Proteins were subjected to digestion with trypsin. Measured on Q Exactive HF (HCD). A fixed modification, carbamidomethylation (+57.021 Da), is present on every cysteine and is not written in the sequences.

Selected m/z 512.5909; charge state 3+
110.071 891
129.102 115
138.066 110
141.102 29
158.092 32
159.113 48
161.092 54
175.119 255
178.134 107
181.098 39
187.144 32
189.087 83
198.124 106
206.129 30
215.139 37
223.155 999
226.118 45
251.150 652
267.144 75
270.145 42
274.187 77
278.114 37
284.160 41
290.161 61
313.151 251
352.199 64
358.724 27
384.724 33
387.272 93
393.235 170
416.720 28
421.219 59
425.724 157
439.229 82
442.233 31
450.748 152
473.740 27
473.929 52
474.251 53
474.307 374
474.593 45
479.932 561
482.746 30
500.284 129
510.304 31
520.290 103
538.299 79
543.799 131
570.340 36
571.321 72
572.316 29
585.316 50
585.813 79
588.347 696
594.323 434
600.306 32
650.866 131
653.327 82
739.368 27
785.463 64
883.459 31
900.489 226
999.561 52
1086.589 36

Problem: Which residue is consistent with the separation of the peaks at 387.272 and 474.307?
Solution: Delta = 87.035; match: serine (S) (residue mass 87.032).

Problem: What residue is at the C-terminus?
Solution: R, arginine.

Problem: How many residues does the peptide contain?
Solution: It has 13 residues.

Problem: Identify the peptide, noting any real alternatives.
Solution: {"HITSVDS(ph)KNSLVR": "99%"}

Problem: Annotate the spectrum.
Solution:
110.071: Imm-H
158.092: y1-NH3
161.092: int(TS-CO)
175.119: y1
187.144: int(IT-CO)
189.087: int(TS)
215.139: int(IT)
223.155: a2
251.150: b2
274.187: y2
352.199: b3
358.724: y6++
387.272: y3
393.235: y7-H3PO4++
421.219: b4-H2O
425.724: b8-H3PO4++
439.229: b4
450.748: y8-H3PO4++
474.307: y4
479.932: p-H3PO4+++
482.746: b9-H3PO4++
500.284: y9-H3PO4++
510.304: a5
520.290: b5-H2O
538.299: b5
543.799: y10-H3PO4++
570.340: y5-H2O
571.321: y5-NH3
588.347: y5
594.323: y11-H3PO4++
650.866: y12-H3PO4++
653.327: b6
785.463: y7-H3PO4
900.489: y8-H3PO4
999.561: y9-H3PO4
1086.589: y10-H3PO4

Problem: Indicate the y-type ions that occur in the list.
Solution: y1, y2, y3, y4, y5 and y6.

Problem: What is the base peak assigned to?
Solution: At m/z 223.155 the ion is a2, which denotes the first 2 residues (HI), charge 1+, minus CO.